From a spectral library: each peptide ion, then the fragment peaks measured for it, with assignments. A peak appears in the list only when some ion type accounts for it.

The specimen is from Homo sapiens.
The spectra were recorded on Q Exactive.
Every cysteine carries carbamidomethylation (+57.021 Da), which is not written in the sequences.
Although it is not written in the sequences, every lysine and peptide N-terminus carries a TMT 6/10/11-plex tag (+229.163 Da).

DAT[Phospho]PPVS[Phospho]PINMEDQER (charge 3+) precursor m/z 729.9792
- 175.119 -> 150 y1
- 183.149 -> 169 internal PI-CO
- 211.143 -> 30 internal PI
- 230.170 -> 41 intact tag
- 304.162 -> 27 y2
- 325.185 -> 40 internal PIN
- 345.196 -> 81 b1
- 388.239 -> 32 a2
- 415.193 -> 30 y3-NH3
- 416.233 -> 73 b2
- 432.215 -> 189 y3
- 499.271 -> 999 b3-H3PO4
- 547.246 -> 150 y4
- 557.743 -> 14 y9-NH3++
- 566.255 -> 25 y9++
- 596.322 -> 229 b4-H3PO4
- 597.245 -> 137 b3
- 600.770 -> 58 y10-H3PO4++
- 650.300 -> 14 y11-H3PO4++
- 658.279 -> 12 y5-H2O
- 676.287 -> 184 y5
- 694.300 -> 60 b4
- 698.824 -> 41 y12-H3PO4++
- 747.357 -> 87 y13-H3PO4++
- 747.849 -> 42 y13-H3PO4++ iso1
- 792.438 -> 26 b6-H3PO4
- 807.326 -> 172 y6
- 862.430 -> 14 a6
- 890.408 -> 33 b6
- 904.345 -> 90 y7-NH3
- 921.370 -> 496 y7
- 959.443 -> 100 b7-H3PO4
- 1017.432 -> 11 y8-NH3
- 1034.451 -> 181 y8
- 1035.441 -> 54 y8 iso1
- 1131.508 -> 100 y9
- 1200.526 -> 44 y10-H3PO4
- 1299.606 -> 92 y11-H3PO4
Estimated confidence: 0.99